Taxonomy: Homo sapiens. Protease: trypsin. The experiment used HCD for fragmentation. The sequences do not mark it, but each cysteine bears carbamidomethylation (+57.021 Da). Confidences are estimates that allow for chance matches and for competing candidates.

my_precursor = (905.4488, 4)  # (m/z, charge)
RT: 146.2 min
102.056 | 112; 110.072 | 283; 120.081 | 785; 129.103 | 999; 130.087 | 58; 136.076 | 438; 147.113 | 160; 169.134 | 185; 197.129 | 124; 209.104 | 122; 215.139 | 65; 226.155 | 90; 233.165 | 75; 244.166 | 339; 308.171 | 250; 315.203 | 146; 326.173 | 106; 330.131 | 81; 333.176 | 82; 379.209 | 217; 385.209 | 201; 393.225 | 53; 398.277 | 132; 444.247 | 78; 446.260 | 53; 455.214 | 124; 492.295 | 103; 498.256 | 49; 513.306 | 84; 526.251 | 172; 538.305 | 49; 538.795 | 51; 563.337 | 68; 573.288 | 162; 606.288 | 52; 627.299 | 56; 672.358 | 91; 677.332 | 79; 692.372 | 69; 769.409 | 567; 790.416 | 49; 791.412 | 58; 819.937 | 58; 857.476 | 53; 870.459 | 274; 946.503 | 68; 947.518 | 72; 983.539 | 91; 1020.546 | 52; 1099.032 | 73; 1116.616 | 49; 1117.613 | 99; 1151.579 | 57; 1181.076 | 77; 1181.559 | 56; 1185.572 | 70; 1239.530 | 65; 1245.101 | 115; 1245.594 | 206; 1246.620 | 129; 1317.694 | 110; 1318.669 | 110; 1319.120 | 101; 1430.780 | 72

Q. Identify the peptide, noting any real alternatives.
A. GVKIDKTDYMVGSYGPRAEEYEFLTPVEEAPK (0.99)

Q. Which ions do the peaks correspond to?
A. 102.06 imm(E) | 120.08 imm(F) | 129.10 a2 | 130.09 y1-17 | 136.08 imm(Y) | 147.11 y1 | 169.13 internal-PV-28 | 197.13 internal-PV | 215.14 internal-LT | 226.16 y2-18 | 244.17 y2 | 315.20 y3 | 326.17 internal-PVE | 330.13 internal-AEE | 385.21 y7^2 | 398.28 b4 | 444.25 y4 | 455.21 internal-PVEE | 513.31 b5 | 526.25 internal-PVEEA | 573.29 y5 | 672.36 y6 | 769.41 y7 | 857.48 b8 | 870.46 y8 | 983.54 y9 | 1020.55 b9 | 1099.03 b20^2 | 1151.58 b10 | 1245.10 b22^2 | 1245.59 b22^2 iso1

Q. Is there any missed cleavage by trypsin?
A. 3; cleavage was missed after K3, K6 and R17.

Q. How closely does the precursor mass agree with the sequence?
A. Theory gives m/z 905.4473; the error is then +1.7 ppm.